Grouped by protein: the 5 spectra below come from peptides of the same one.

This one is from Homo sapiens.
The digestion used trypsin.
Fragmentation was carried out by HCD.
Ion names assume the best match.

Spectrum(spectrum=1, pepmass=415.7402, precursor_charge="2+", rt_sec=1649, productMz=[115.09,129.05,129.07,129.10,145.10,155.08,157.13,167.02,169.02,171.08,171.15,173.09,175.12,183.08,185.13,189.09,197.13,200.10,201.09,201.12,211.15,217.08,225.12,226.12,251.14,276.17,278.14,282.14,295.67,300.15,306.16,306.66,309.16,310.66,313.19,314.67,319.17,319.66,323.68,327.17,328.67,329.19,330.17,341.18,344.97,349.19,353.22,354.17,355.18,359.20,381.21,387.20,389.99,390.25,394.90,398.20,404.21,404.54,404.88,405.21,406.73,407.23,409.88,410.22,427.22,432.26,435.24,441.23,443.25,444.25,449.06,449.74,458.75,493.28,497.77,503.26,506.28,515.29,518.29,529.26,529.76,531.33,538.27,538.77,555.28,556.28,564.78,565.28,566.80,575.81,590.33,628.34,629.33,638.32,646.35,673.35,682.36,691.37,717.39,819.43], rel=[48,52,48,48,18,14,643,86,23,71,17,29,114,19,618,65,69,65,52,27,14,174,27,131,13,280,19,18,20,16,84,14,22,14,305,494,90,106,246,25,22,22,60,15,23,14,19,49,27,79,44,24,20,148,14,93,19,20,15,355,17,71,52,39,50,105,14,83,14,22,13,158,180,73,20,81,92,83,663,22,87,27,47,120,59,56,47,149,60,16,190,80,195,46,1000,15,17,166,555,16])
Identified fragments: 157.13 [a2]; 175.12 [y1]; 185.13 [b2]; 200.10 [internal AQ]; 276.17 [y2]; 313.19 [b3]; 314.67 [y5-H2O 2+]; 323.68 [y5 2+]; 359.20 [y6 2+]; 387.20 [y3-H2O]; 405.21 [y3]; 406.73 [precursor-H2O 2+]; 407.23 [precursor-NH3 2+]; 518.29 [y4]; 628.34 [y5-H2O]; 629.33 [y5-NH3]; 646.35 [y5]; 717.39 [y6]
Top hit: LAQLETR
Confidence: 99%
Alternatives: none close

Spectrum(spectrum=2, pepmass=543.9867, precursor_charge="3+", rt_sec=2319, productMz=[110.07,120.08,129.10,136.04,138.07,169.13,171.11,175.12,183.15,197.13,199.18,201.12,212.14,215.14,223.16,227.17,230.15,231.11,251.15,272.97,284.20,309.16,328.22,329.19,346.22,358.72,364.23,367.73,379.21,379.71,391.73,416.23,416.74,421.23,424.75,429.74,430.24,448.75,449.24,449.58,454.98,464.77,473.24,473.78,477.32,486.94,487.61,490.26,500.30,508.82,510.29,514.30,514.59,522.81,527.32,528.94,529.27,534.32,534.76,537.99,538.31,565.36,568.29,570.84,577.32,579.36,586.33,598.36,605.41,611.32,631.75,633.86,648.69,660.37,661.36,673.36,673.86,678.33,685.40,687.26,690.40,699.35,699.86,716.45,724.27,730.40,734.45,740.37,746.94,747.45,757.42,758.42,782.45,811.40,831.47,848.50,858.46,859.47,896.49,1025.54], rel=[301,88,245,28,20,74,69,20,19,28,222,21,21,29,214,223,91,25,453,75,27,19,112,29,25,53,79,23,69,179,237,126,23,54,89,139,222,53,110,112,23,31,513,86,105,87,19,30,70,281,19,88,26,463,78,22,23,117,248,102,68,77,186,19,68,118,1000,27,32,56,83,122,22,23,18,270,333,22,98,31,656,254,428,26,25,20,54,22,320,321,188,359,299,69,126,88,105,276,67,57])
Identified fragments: 110.07 [immonium H]; 169.13 [internal PV-CO]; 171.11 [internal LG]; 175.12 [y1]; 197.13 [internal PV]; 199.18 [internal LL-CO]; 223.16 [a2]; 227.17 [internal LL]; 251.15 [b2]; 329.19 [y3]; 346.22 [b3-H2O]; 358.72 [b6-H2O 2+]; 364.23 [b3]; 367.73 [b6 2+]; 391.73 [y8 2+]; 424.75 [b7 2+]; 448.75 [y9 2+]; 464.77 [b8-NH3 2+]; 473.24 [y5]; 477.32 [b4]; 514.30 [b9-NH3 2+]; 522.81 [b9 2+]; 537.99 [precursor-H2O 3+]; 538.31 [precursor-NH3 3+]; 570.84 [b10-NH3 2+]; 577.32 [y11 2+]; 579.36 [b10 2+]; 586.33 [y6]; 605.41 [b5]; 633.86 [y12 2+]; 685.40 [y7]; 690.40 [y13 2+]; 734.45 [b6]; 746.94 [y14 2+]; 747.45 [y14 2+ isotope]; 782.45 [y8]; 831.47 [b7-NH3]; 848.50 [b7]; 896.49 [y9]; 1025.54 [y10]
Top hit: HLLLKENPVLGSGPR
Confidence: 99%
Alternatives: none close

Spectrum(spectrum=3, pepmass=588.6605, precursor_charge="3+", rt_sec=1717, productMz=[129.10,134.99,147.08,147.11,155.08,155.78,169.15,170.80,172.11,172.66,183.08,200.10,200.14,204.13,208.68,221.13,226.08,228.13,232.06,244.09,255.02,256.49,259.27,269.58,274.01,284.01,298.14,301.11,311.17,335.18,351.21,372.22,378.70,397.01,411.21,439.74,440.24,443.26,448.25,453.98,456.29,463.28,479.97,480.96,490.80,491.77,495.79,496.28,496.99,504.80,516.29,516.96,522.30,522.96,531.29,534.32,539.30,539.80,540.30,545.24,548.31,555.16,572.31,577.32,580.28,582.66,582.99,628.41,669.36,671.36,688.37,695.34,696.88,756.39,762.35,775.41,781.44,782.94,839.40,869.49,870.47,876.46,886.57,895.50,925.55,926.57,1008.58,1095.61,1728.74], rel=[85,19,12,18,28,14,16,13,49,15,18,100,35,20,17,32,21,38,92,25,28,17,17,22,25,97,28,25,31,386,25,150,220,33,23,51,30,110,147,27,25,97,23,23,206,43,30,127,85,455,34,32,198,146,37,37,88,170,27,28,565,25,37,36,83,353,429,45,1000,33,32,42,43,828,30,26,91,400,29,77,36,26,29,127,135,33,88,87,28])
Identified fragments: 129.10 [b2 2+]; 147.11 [y1]; 172.11 [internal QA-CO]; 200.10 [internal QA]; 200.14 [internal NI-CO]; 204.13 [y2]; 226.08 [internal EN-H2O]; 228.13 [internal NI]; 244.09 [internal EN]; 298.14 [internal PEA]; 335.18 [y7 2+]; 372.22 [y4]; 378.70 [y8 2+]; 439.74 [b8-NH3 2+]; 443.26 [y5]; 448.25 [b8 2+]; 456.29 [b4]; 495.79 [b9-H2O 2+]; 496.28 [b9-NH3 2+]; 504.80 [b9 2+]; 539.30 [b10-H2O 2+]; 539.80 [b10-NH3 2+]; 548.31 [b10 2+]; 572.31 [y6]; 582.66 [precursor-H2O 3+]; 582.99 [precursor-NH3 3+]; 669.36 [y7]; 688.37 [b13-NH3 2+]; 696.88 [b13 2+]; 756.39 [y8]; 869.49 [y9]; 895.50 [b8]; 1008.58 [b9]; 1095.61 [b10]
Top hit: KKQAPVENISPEAPAGK
Confidence: 99%
Alternatives: none close

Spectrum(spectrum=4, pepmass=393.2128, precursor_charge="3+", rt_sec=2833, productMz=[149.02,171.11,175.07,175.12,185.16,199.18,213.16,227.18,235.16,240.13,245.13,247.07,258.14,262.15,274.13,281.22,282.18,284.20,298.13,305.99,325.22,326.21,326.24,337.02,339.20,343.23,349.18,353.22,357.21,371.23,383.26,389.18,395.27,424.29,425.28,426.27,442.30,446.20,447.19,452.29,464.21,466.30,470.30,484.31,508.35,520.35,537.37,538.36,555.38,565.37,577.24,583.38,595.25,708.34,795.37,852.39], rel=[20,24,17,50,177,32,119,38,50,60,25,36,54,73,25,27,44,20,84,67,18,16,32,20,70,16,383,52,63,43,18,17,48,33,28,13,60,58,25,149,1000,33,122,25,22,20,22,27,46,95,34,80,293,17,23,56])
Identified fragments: 171.11 [internal LG]; 175.07 [internal SS]; 175.12 [y1]; 185.16 [a2]; 199.18 [internal LL-CO]; 213.16 [b2]; 227.18 [internal LL]; 240.13 [internal LGS-H2O]; 245.13 [y2-NH3]; 247.07 [internal MD]; 258.14 [internal LGS]; 262.15 [y2]; 284.20 [internal LLG]; 298.13 [y5 2+]; 326.24 [b3]; 349.18 [y3]; 371.23 [internal LLGS]; 383.26 [b4]; 389.18 [y7-H2O 2+]; 442.30 [a5]; 446.20 [y4-H2O]; 447.19 [y4-NH3]; 452.29 [b5-H2O]; 464.21 [y4]; 470.30 [b5]; 555.38 [a6]; 565.37 [b6-H2O]; 577.24 [y5-H2O]; 583.38 [b6]; 595.25 [y5]; 708.34 [y6]; 795.37 [y7]; 852.39 [y8]
Top hit: VLLGSLMDSSR
Confidence: 99%
Alternatives: none close

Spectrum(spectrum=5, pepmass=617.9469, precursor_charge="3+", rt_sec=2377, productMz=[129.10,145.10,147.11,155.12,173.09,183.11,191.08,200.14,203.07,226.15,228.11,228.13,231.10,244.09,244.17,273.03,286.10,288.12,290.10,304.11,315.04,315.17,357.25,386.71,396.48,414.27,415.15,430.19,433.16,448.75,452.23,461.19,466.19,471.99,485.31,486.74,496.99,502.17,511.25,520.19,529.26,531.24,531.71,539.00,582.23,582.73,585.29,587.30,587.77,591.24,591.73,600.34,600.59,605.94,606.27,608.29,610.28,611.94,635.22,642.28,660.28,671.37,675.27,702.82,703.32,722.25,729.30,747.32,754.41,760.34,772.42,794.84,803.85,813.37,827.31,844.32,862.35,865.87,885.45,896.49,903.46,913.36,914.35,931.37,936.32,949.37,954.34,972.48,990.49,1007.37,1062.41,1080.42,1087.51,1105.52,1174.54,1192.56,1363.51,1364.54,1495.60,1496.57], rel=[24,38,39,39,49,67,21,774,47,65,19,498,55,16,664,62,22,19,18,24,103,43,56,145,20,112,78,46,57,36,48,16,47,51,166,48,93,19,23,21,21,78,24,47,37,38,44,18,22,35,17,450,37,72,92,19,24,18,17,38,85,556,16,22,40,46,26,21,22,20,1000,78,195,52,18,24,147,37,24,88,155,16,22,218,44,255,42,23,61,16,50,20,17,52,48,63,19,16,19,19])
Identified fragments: 129.10 [y1-H2O]; 145.10 [internal TA-CO]; 147.11 [y1]; 173.09 [internal TA]; 200.14 [a2]; 203.07 [internal SD]; 226.15 [y2-H2O]; 228.13 [b2]; 231.10 [internal TE]; 244.09 [internal DAG]; 244.17 [y2]; 286.10 [internal SDT-H2O]; 288.12 [internal TAD]; 290.10 [internal SDS]; 304.11 [internal SDT]; 315.17 [b3]; 357.25 [y3]; 386.71 [y8 2+]; 414.27 [y4]; 430.19 [b4]; 433.16 [internal SDTE]; 452.23 [y9 2+]; 485.31 [y5]; 486.74 [y10-H2O 2+]; 531.24 [b5]; 587.77 [y12-H2O 2+]; 600.34 [y6]; 611.94 [precursor-H2O 3+]; 642.28 [b6-H2O]; 660.28 [b6]; 671.37 [y7]; 702.82 [y14-H2O 2+]; 703.32 [y14-NH3 2+]; 729.30 [b7-H2O]; 747.32 [b7]; 754.41 [y8-H2O]; 760.34 [y15-H2O 2+]; 772.42 [y8]; 803.85 [y16-H2O 2+]; 844.32 [b8-H2O]; 862.35 [b8]; 885.45 [y9-H2O]; 903.46 [y9]; 931.37 [b9-H2O]; 949.37 [b9]; 972.48 [y10-H2O]; 990.49 [y10]; 1062.41 [b10-H2O]; 1080.42 [b10]; 1087.51 [y11-H2O]; 1105.52 [y11]; 1174.54 [y12-H2O]; 1192.56 [y12]; 1495.60 [b15]
Top hit: NLSDTESDSMTADAGLPK
Confidence: 99%
Alternatives: none close

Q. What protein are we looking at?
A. Uncharacterized protein C19orf44 (C19orf44, Q9H6X5).

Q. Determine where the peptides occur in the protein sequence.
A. HLLLKENPVLGSGPR (61-75), LAQLETR (97-103), NLSDTESDSMTADAGLPK (112-129), KKQAPVENISPEAPAGK (176-192), VLLGSLMDSSR (220-230).

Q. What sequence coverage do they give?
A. Coverage by residue: 68 of 657 (10%).